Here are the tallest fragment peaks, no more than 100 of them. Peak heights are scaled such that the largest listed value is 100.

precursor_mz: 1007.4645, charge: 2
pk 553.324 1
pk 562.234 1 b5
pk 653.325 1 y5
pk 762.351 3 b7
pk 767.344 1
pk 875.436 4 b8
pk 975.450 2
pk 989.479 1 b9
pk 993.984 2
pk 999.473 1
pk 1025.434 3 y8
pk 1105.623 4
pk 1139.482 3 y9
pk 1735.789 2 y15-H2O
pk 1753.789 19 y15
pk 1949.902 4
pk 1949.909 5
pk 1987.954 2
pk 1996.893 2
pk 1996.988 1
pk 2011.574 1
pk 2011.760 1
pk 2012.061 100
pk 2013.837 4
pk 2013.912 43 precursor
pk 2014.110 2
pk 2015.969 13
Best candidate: M(ox)LPGM(ox)TVINPC(cam)DYNQTK
Estimated confidence: 90%
Modified residues: oxidation on M1, oxidation on M5 and carbamidomethylation on C11
Error: +6.9 ppm
Intensity explained: 35%
Backbone bonds with an ion: 6 of 16
Observed mass: 2012.914 Da
Residues the ladder does not order: M1-L2, P3-M5, T6-V7, P10-D12, Y13-K17

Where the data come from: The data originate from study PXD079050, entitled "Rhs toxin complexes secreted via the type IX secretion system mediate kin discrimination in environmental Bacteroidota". The biological material was derived from Chryseobacterium nematophagum. Recorded for this sample: material: culture supernatant (secreted proteins); time: overnight culture; extract: TCA precipitation. Proteolysis was carried out with trypsin. Instrument = timsTOF HT.